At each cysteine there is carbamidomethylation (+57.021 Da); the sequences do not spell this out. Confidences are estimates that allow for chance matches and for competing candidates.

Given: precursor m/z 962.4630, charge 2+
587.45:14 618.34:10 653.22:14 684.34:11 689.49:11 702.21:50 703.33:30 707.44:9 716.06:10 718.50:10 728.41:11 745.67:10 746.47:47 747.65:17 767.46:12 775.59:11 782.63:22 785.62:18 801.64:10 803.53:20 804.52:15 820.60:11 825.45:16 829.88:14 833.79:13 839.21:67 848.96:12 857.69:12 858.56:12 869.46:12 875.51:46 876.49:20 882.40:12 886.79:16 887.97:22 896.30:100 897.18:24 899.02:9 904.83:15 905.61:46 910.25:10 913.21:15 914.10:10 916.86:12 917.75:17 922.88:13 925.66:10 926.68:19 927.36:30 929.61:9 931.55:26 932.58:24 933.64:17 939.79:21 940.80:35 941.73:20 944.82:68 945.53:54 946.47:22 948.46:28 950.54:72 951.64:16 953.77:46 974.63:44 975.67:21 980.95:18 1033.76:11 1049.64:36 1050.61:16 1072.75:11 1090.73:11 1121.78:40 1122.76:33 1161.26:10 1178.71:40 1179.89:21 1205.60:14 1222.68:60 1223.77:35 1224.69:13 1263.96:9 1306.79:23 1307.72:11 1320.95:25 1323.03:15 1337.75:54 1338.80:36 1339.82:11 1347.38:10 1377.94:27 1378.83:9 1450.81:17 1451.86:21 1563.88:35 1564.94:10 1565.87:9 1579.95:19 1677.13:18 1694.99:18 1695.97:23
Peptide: TKDEIDTFVEKAGELND - confident, 99%
Molecular formula: C82H130N20O33 | Calculated mass: 1922.9109 Da | Matched intensity: 50% | Bonds covered: 13 of 16 | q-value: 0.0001
Matched peaks:
587.45  b5
618.34  y6
684.34  b6-H2O
746.47  y7
747.65  y7 13C
775.59  a7
803.53  b7
839.21  b15 2+ or y15-H2O 2+
875.51  y8
876.49  y8 13C
896.30  b16 2+
950.54  b8
951.64  b8 13C
953.77  precursor-H2O 2+
974.63  y9
975.67  y9 13C
1049.64  b9
1050.61  b9 13C
1121.78  y10
1122.76  y10 13C
1178.71  b10
1179.89  b10 13C
1222.68  y11
1223.77  y11 13C
1306.79  b11
1307.72  b11 13C
1337.75  y12
1338.80  y12 13C
1377.94  b12
1378.83  b12 13C
1450.81  y13
1563.88  b14
1564.94  b14 13C
1579.95  y14
1694.99  y15
1695.97  y15 13C

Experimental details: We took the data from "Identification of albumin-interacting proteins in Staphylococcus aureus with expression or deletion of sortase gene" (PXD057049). The sample was obtained from Staphylococcus aureus. The enzyme used for digestion was trypsin. Tandem mass spectra were obtained on LTQ Orbitrap Elite by means of CID fragmentation. The fragment scans are low resolution (about ±0.5 m/z).